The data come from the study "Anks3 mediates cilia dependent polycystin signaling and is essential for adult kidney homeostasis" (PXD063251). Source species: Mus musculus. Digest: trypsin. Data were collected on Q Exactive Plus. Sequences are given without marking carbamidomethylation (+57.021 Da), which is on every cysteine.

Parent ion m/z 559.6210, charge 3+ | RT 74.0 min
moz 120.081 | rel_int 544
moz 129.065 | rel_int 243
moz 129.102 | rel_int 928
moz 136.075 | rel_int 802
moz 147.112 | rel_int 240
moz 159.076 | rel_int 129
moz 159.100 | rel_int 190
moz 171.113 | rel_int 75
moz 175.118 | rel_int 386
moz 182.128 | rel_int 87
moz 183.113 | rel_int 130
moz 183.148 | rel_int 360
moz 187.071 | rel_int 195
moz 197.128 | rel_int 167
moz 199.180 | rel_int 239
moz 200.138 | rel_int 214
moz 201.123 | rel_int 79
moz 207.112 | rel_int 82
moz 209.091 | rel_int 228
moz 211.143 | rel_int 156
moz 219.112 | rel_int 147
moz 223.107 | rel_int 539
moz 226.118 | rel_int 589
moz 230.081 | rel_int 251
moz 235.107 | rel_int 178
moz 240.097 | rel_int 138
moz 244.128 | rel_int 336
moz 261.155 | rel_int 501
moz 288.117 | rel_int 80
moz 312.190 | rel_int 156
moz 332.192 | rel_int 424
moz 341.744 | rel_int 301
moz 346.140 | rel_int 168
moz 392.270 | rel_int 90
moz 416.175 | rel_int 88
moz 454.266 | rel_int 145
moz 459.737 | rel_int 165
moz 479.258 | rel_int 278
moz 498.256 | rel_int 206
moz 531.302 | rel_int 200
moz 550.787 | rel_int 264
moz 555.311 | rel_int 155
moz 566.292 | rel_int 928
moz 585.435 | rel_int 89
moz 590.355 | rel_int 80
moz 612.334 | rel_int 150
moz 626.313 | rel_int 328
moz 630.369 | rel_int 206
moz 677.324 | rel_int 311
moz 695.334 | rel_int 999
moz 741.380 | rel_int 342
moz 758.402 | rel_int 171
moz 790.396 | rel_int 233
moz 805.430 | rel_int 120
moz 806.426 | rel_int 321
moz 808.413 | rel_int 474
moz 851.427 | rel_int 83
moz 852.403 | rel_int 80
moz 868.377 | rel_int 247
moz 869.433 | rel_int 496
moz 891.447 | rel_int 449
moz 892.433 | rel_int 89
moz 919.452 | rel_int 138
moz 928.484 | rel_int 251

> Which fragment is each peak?
147.112 -> y1+ +K; 261.155 -> y2+ +N; 332.192 -> y3+ +A; 479.258 -> y4+ +F; 566.292 -> y5+ +S; 695.334 -> y6+ +E; 808.413 -> y7+ +I; 244.128 -> b2+ +DK; 454.266 -> b4+ +PI; 555.311 -> b5+ +T; 612.334 -> b6+ +G; 741.380 -> b7+ +E; 869.433 -> b8+ +Q; 129.102 -> y1-H2O+; 677.324 -> y6-H2O+; 919.452 -> y8-NH3+; 459.737 -> y8-H2O++; 226.118 -> b2-H2O+; 851.427 -> b8-H2O+; 852.403 -> b8-NH3+; 159.076 -> internal TG; 183.148 -> internal PI-CO; 187.071 -> internal GE; 207.112 -> internal SF-CO; 211.143 -> internal PI; 219.112 -> internal FA; 235.107 -> internal SF; 288.117 -> internal TGE; 312.190 -> internal PIT; 416.175 -> internal TGEQ; 498.256 -> internal PITGE; 626.313 -> internal PITGEQ; 120.081 -> immonium F

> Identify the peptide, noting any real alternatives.
DKPITGEQIESFANK (confidence 99%)